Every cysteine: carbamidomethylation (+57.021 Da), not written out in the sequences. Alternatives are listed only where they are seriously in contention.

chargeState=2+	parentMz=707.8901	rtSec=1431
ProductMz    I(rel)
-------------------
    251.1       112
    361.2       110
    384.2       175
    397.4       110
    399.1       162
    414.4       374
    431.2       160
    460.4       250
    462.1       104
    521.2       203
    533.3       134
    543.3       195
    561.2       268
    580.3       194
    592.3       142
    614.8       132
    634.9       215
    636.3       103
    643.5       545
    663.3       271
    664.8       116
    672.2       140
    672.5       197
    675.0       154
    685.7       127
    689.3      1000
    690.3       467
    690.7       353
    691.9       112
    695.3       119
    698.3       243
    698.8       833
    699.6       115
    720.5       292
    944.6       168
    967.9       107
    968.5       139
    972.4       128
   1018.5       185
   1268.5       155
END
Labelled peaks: b4 384.2 | y3 397.4 | y10^2 580.3 | b12^2 634.9 | y12^2 672.5 | b7 695.3 | precursor-H2O^2 698.8 | y6 720.5 | y8 944.6 | b10 1018.5 | b12 1268.5
Interpretation: APSQSSHPLILHK [very high, 99%]
Chemical formula: C63H103N19O18 | Matched intensity: 29% | Cleavages seen: 7 of 12 | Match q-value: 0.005 | Source protein: Phosphoribosyltransferase domain-containing protein (AB1Y20_004650, A0AB34IZE1) | Species: Prymnesium parvum | Stretches of unproven order: P2-S3, S6-H7, P8-I10, L11-H12

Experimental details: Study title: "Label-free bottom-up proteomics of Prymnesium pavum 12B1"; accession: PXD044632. The sample comes from Prymnesium parvum. Recorded for this sample: strain: 12B1; material: lyophilized cell pellet; extract: tryptic peptides (urea/SDS lysate). Proteins were subjected to digestion with trypsin. MS2 spectra: CID, acquired on Orbitrap Fusion. Fragment masses are of low resolution, good to about 0.5 m/z.